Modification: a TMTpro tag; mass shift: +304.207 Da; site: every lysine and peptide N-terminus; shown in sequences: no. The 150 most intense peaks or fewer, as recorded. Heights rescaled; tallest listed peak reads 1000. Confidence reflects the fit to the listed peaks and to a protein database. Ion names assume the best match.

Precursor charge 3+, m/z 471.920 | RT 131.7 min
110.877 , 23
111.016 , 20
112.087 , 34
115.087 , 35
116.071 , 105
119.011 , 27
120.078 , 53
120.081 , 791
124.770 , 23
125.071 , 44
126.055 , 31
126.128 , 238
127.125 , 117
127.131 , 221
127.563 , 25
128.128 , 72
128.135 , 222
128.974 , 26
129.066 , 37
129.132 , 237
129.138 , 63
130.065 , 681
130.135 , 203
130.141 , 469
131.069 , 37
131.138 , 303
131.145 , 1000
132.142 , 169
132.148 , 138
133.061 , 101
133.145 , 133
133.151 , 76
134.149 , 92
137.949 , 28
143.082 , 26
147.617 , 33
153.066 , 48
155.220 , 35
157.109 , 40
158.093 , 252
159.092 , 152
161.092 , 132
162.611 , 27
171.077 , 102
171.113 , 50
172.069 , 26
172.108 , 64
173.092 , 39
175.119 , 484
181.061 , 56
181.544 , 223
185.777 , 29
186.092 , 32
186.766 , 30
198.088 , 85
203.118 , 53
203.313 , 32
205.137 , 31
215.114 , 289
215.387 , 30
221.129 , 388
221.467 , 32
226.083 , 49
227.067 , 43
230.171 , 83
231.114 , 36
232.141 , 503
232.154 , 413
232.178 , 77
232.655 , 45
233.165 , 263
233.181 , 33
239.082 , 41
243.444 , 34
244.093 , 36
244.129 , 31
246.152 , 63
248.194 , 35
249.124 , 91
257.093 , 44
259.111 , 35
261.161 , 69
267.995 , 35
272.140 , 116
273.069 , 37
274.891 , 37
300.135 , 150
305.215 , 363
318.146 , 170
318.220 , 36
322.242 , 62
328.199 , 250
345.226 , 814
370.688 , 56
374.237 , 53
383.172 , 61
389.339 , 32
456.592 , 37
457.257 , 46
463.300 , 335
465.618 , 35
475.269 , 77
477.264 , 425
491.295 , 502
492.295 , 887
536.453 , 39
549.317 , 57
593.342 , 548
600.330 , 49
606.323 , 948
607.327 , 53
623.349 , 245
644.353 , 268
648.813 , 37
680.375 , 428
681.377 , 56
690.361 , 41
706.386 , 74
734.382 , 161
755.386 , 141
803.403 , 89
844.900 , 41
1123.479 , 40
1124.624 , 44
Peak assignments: 112.087 imm. R-NH3, 120.081 imm. F, 126.128 reporter ion, 127.125 reporter ion, 127.131 reporter ion, 128.128 reporter ion, 128.135 reporter ion, 129.132 reporter ion, 129.138 reporter ion, 130.135 reporter ion, 130.141 reporter ion, 131.138 reporter ion, 131.145 reporter ion, 132.142 reporter ion, 132.148 reporter ion, 133.145 reporter ion, 133.151 reporter ion, 134.149 reporter ion, 157.109 y1-H2O, 158.093 y1-NH3, 159.092 imm. W, 171.113 internal LG, 175.119 y1, 215.114 y2-NH3, 221.129 internal TF-CO, 231.114 internal TF-H2O, 232.141 y2, 233.165 internal FL-CO, 244.093 internal DQ, 249.124 internal TF, 261.161 internal FL, 305.215 whole tag, 328.199 y3-NH3, 345.226 y3, 463.300 a1, 475.269 y4-NH3, 491.295 b1, 492.295 y4, 593.342 y5, 606.323 b2, 607.327 b2 isotope, 680.375 y6, 681.377 y6 isotope, 706.386 a3, 734.382 b3, 803.403 b4-H2O
Proposed sequence: WDQSTFLGR, moderate, 65%; alternatively WDQSTFIGR, very weak, 35%
The I/L forms fit the peaks equally well.
Neutral mass: 1412.738 Da

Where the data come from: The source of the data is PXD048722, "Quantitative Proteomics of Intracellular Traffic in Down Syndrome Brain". The sample analysed here came from Mus musculus. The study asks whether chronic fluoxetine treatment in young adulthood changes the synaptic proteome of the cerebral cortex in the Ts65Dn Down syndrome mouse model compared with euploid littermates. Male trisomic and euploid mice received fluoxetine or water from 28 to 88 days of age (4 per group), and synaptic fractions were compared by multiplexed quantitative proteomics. The sample: strain: Ts65Dn x B6C3F1 offspring; material: cerebral cortex synaptic fraction; extract: Triton-insoluble synaptic fraction. Protease for the digest: trypsin. Spectrometer: Orbitrap Fusion.